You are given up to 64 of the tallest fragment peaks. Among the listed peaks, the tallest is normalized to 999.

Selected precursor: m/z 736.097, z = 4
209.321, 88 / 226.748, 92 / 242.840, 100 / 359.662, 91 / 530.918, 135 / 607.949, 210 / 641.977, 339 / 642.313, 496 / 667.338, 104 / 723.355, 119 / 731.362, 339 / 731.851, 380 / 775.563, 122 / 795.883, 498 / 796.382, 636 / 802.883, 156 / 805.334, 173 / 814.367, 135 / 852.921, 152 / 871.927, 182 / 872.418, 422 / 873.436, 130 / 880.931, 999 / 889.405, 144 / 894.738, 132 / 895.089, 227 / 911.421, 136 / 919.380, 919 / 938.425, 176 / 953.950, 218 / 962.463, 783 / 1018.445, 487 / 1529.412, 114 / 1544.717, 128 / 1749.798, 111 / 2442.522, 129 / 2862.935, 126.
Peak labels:
m/z 530.918: y13 3+
m/z 641.977: y16 3+
m/z 642.313: y16 3+ isotope
m/z 731.362: y12 2+
m/z 795.883: y13 2+
m/z 796.382: y13 2+ isotope
m/z 805.334: b7
m/z 871.927: y15-H2O 2+
m/z 872.418: y15-NH3 2+
m/z 880.931: y15 2+
m/z 894.738: y23 3+
m/z 919.380: b8
m/z 938.425: y24 3+
m/z 953.950: y16-NH3 2+
m/z 962.463: y16 2+
m/z 1018.445: b9
Candidate: KMATDEENVYGLEENAQSRQESTRR
Match probability: 90%
Modifications: none | Theoretical neutral mass: 2940.3632 Da | Share of listed intensity explained: 70% | Taxon: Homo sapiens

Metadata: Sample from Homo sapiens. Experimental condition: clinical group: rheumatoid arthritis; material: CD4+ T cells; treatment: tocilizumab; time: 4 months; method: LC-MS/MS Q Exactive. Cleavage enzyme: trypsin. Fragmentation used: HCD.